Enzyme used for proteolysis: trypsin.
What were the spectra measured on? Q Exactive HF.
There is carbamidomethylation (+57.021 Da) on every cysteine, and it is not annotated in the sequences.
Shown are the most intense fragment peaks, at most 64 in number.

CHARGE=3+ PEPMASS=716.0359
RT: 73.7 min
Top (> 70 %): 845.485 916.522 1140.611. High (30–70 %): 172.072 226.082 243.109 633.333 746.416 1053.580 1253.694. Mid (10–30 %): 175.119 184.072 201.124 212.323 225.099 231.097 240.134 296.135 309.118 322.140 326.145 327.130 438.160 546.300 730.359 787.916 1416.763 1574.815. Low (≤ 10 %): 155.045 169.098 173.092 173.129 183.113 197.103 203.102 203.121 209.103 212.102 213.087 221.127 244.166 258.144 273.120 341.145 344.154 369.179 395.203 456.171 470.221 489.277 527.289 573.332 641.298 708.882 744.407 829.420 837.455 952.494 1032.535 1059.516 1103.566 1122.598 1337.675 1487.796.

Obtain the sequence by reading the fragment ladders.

The precursor is at m/z 716.0359, its charge is 3+, and its neutral mass is 2145.086 Da.

Stepping through the y ions from the C-terminus, beginning from water plus a proton (19.018):
y1 175.119: +156.101 = R
y? 489.277: +314.158 = a gap that could be K + W
y? 546.300: +57.023 = G
y? 633.333: +87.033 = S
y? 746.416: +113.083 = L/I
y? 845.485: +99.069 = V
y? 916.522: +71.037 = A
y? 1053.580: +137.058 = H
y? 1140.611: +87.031 = S
y? 1253.694: +113.083 = L/I
y? 1416.763: +163.069 = Y
y? 1487.796: +71.033 = A
y? 1574.815: +87.019 = S
Remainder from the last y ion to MH+: 571.28 = a gap, left open

Take a proton (1.007) as the start and read the b series from the N-terminus:
b2 172.072: +171.065 = a gap that could be G + N
b3 243.109: +71.037 = A
b4 344.154: +101.045 = T

Across the two ladders, b 344.154 to the complement of y 1574.815: 228.13 = a gap, left open

Together the steps give <gap 171.065>AT<gap 228.13>SAYLSHAVLSG<gap 314.158>R, with each open stretch written as its mass. Read L as L or I.

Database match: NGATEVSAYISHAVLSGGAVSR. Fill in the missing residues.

171.065: NG, 171.064 by calculation
228.13: EV, 228.111 by calculation
314.158: GAVS, 314.159 by calculation
The peptide's calculated mass is 2145.081 Da.

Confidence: 99%
Labelled peaks: 1140.611 (y12) | 916.522 (y10) | 845.485 (y9) | 746.416 (y8) | 172.072 (b2) | 1053.580 (y11) | 633.333 (y7) | 243.109 (b3) | 226.082 (b3-NH3) | 1253.694 (y13) | 546.300 (y6) | 231.097 (TE internal) | 225.099 (b3-H2O) | 175.119 (y1) | 1416.763 (y14) | 201.124 (IS internal) | 787.916 (y16++) | 296.135 (SHA internal) | 322.140 (SAY internal) | 1574.815 (y16) | 327.130 (b4-NH3) | 240.134 (VSA-H2O internal) | 326.145 (b4-H2O) | 829.420 (b17++) | 527.289 (y11++) | 837.455 (y17++) | 395.203 (SHAV internal) | 952.494 (y19++) | 203.102 (TE-CO internal) | 213.087 (TE-H2O internal) | 173.129 (IS-CO internal) | 1487.796 (y15) | 1122.598 (y12-H2O) | 708.882 (y14++) | 183.113 (IS-H2O internal) | 155.045 (b2-NH3) | 173.092 (AT internal) | 258.144 (VSA internal) | 209.103 (HA internal) | 489.277 (y5) | 344.154 (b4) | 456.171 (b5-NH3) | 273.120 (SGGA internal) | 744.407 (y15++)